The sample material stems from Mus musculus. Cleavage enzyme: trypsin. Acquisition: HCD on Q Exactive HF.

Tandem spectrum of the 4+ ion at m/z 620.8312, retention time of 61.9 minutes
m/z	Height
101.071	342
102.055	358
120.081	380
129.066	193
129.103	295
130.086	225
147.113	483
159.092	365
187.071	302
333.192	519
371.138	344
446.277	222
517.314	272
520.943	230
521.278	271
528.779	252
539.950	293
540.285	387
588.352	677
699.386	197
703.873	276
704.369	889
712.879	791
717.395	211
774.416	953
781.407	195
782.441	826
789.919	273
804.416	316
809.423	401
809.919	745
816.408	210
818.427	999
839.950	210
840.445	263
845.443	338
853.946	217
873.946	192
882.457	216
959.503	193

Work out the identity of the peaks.
147.113 (y1 +K), 333.192 (y2 +W), 446.277 (y3 +L), 517.314 (y4 +A), 588.352 (y5 +A), 717.395 (y6 +E), 774.416 (y7 +G), 959.503 (y10 +GGA), 528.779 (y11++ +P), 712.879 (b12++), 789.919 (b14++ +PG), 818.427 (b15++ +G), 853.946 (b16++ +A), 882.457 (b17++ +G), 129.103 (y1-H2O), 130.086 (y1-NH3), 699.386 (y6-H2O), 703.873 (b12-H2O++), 704.369 (b12-NH3++), 781.407 (b14-NH3++), 809.423 (b15-H2O++), 809.919 (b15-NH3++), 873.946 (b17-NH3++), 101.071 (a1), 129.066 (internal GA), 187.071 (internal GE), 102.055 (E immonium), 159.092 (W immonium)

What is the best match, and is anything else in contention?
1) QPISVRREEVTEPGGAGEAALWK 99%

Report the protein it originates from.
Tudor and KH domain-containing protein (Tdrkh, Q80VL1), residues 216 to 238.

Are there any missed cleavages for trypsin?
It contains 2, located after R6 and R7.

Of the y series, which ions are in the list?
y1, y2, y3, y4, y5, y6, y7, y10 and y11.